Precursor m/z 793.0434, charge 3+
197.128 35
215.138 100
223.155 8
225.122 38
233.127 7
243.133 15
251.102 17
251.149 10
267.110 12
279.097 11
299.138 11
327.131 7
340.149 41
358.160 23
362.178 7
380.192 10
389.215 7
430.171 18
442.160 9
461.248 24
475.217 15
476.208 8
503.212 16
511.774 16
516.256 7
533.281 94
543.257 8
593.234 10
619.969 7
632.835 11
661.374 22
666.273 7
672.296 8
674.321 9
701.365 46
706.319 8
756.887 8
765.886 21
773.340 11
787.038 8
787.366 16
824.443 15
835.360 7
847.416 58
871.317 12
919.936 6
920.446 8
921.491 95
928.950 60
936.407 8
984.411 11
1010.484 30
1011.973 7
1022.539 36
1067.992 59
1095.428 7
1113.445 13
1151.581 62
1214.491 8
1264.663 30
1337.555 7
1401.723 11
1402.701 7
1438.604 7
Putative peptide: ELDYYYEHIETPYKPNFR
How sure: 0.99
Modified residues: none
Chemical formula: C112H153N25O33
Calculated mass: 2376.1063 Da
Explained intensity: 87%
Cleavages seen: 13 of 17
Order taken from the database: E1-L2, P15-R18
Identified fragments: 215.138 is a_2 | 921.491 is y_7 | 533.281 is y_4 | 1151.581 is y_9 | 928.950 is y_14^2 | 1067.992 is y_16^2 | 847.416 is y_13^2 | 701.365 is y_11^2 | 340.149 is b_3-H2O | 225.122 is b_2-H2O | 1022.539 is y_8 | 1264.663 is y_10 | 1010.484 is y_15^2 | 461.248 is y_7^2 | 358.160 is b_3 | 661.374 is y_5 | 765.886 is y_12^2 | 430.171 is internal YEH | 251.102 is internal DY-CO | 503.212 is b_4-H2O | 511.774 is y_8^2 | 787.366 is precursor-NH3^3 | 824.443 is y_6 | 243.133 is b_2 | 1113.445 is b_8 | 267.110 is internal EH | 299.138 is internal YY-CO | 632.835 is y_10^2 | 279.097 is internal DY | 1401.723 is y_11 | 593.234 is internal YYEH | 251.149 is internal HI | 380.192 is internal EHI | 442.160 is internal DYY | 787.038 is precursor-H2O^3 | 920.446 is y_14-H2O^2 isotope | 756.887 is y_12-H2O^2 | 543.257 is internal YEHI | 223.155 is internal HI-CO | 1337.555 is b_10-H2O | 327.131 is internal YY | 1095.428 is b_8-H2O | 516.256 is y_4-NH3 | 666.273 is b_5-H2O | 389.215 is internal PYK | 1438.604 is b_11-H2O | 919.936 is y_14-H2O^2

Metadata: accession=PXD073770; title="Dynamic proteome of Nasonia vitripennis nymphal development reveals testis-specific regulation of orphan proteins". Sample origin: Nasonia vitripennis. The peptides result from digestion with trypsin. Acquisition was done on Q Exactive HF.